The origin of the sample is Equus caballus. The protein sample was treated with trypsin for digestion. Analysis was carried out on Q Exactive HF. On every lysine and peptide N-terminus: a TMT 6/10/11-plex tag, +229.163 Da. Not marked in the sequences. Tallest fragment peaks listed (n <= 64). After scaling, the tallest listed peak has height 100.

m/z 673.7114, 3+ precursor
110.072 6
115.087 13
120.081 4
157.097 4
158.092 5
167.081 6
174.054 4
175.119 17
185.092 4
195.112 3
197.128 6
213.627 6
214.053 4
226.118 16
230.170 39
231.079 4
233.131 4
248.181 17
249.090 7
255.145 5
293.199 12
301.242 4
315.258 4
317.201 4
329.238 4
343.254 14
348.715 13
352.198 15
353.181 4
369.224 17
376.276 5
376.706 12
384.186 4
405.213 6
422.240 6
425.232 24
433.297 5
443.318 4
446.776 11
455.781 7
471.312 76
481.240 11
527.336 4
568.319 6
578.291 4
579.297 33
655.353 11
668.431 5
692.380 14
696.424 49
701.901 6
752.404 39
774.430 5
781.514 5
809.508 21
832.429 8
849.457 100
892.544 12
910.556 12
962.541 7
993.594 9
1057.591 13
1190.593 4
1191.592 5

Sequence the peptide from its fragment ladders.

Given a precursor m/z of 673.7114 and a charge of 3+, the neutral mass equals 2018.112 Da.

The y-ion series, read from the C-terminus, with a start of 19.018 (water plus a proton):
y1 175.119: +156.101 = R
y3 369.224: +194.105 = tentatively P + P
y5 568.319: +199.095 = a gap consistent with A + Q
y6 655.353: +87.034 = S
y7 752.404: +97.051 = P
y8 849.457: +97.053 = P
y9 962.541: +113.084 = L/I
The whole peptide (MH+) lies 1056.58 above the last y ion, matching a gap that this step does not resolve

Beginning at a proton (1.007), read the b ions from the N-terminus:
b1 343.254: +342.247 = L/I with the terminal +229.16
b2 471.312: +128.058 = Q
b4 696.424: +225.112 = a gap consistent with P + Q
b5 809.508: +113.084 = L/I
b6 910.556: +101.048 = T
b7 1057.591: +147.035 = M(+15.99)

So far the sequence reads LQ[225.112 Da]LTM(ox)LPPS[199.095 Da][194.105 Da]R, with masses in place of the unread parts. Any L could be I.

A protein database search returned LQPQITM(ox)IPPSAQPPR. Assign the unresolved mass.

PQ accounts for the 225.112 gap (calc. 225.111).
AQ accounts for the 199.095 gap (calc. 199.096).
PP accounts for the 194.105 gap (calc. 194.106).
Whole peptide: calculated 2018.119 Da, measured 2018.112.

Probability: 0.99
Interpreted peaks: 157.097: internal PS-CO | 158.092: y1-NH3 | 167.081: internal PS-H2O | 175.119: y1 | 185.092: internal PS | 195.112: internal PP | 226.118: internal QP | 230.170: tag ion | 231.079: internal TM(ox)-H2O | 249.090: internal TM(ox) | 255.145: y2-NH3 | 315.258: a1 | 343.254: b1 | 352.198: y3-NH3 | 353.181: internal PPSA | 369.224: y3 | 376.706: y7(2+) | 384.186: internal PSAQ | 425.232: y8(2+) | 443.318: a2 | 471.312: b2 | 481.240: internal PPSAQ | 568.319: y5 | 578.291: internal PPSAQP | 655.353: y6 | 668.431: a4 | 696.424: b4 | 752.404: y7 | 781.514: a5 | 809.508: b5 | 832.429: y8-NH3 | 849.457: y8 | 892.544: b6-H2O | 910.556: b6 | 962.541: y9 | 993.594: b7-CH4SO | 1057.591: b7